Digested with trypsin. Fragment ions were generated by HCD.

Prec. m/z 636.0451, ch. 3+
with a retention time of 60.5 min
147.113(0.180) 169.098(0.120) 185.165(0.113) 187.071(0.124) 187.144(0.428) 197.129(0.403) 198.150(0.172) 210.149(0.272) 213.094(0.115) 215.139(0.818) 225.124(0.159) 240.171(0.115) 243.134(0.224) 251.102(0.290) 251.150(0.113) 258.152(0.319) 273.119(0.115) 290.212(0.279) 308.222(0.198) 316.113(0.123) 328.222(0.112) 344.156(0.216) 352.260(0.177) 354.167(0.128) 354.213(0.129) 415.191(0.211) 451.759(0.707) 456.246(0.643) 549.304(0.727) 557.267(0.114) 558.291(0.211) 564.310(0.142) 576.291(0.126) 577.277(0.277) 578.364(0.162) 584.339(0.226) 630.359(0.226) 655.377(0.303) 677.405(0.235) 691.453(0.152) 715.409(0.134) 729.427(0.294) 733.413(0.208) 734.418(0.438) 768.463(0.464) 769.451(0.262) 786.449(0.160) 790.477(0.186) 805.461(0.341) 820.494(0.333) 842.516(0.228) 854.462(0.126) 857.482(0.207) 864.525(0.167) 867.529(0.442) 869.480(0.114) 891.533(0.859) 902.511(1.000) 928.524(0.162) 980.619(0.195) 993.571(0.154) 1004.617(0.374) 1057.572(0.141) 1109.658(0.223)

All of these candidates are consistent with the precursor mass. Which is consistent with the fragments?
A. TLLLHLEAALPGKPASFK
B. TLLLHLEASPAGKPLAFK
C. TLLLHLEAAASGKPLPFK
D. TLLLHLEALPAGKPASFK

Selected: D, TLLLHLEALPAGKPASFK. Match counts for b and y ions: 11 for A, 8 for B, 8 for C and 15 for D.

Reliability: 99%
Peak identities:
- y1, 147.113
- int PA, 169.098
- a2, 187.144
- b2-H2O, 197.129
- b2, 215.139
- int LE-H2O, 225.124
- int LE, 243.134
- int LH, 251.150
- b3, 328.222
- int PAGK, 354.213
- y9(2+), 451.759
- y5, 549.304
- b5, 578.364
- y6, 677.405
- b6, 691.453
- y14(2+), 733.413
- y7, 734.418
- y8, 805.461
- b7, 820.494
- b8, 891.533
- y9, 902.511
- b9, 1004.617